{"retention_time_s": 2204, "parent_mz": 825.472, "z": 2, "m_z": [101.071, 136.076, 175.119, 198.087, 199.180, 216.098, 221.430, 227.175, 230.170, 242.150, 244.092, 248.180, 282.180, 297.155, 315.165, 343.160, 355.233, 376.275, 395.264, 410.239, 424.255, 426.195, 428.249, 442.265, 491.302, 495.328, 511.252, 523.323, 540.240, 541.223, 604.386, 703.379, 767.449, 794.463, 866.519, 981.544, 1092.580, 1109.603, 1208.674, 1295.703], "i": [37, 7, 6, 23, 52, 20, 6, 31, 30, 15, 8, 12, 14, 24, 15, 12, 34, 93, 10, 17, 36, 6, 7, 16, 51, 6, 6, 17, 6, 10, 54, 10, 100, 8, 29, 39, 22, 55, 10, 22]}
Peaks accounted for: 376.275: y1 +K[TMT6plex], 491.302: y2 +D, 604.386: y3 +L, 767.449: y4 +Y, 866.519: y5 +V, 981.544: y6 +D, 1109.603: y7 +Q, 1208.674: y8 +V, 1295.703: y9 +S, 227.175: b2 +LI, 355.233: b3 +Q, 442.265: b4 +S, 1092.580: y7-NH3, 703.379: y10-H2O++, 424.255: b4-H2O, 523.323: b5-H2O, 199.180: a2, 198.087: int QS-H2O, 216.098: int QS, 242.150: int IQ, 244.092: int QD, 297.155: int QSV-H2O, 315.165: int QSV, 343.160: int VQD, 428.249: int IQSV, 101.071: immonium Q, 136.076: immonium Y, 230.170: cleaved tag
First choice: LIQSVQDVYLDK[TMT6plex] (99%)
Calculated monoisotopic mass: 1648.9239 Da
Share of listed intensity explained: 89%
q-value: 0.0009
Source protein: fructose-bisphosphate aldolase (E8L03_18205, A0ABX6NJE4)
Protein positions: 334-345
Order not shown by the fragments: none

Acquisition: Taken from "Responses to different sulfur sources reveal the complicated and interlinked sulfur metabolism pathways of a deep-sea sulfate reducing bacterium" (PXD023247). Derived from Oceanidesulfovibrio marinus. The sample: run type: fraction series; strain: CS1; material: cells. Digested with trypsin. The peptide ions were fragmented by HCD; the mass spectrometer was Q Exactive Plus.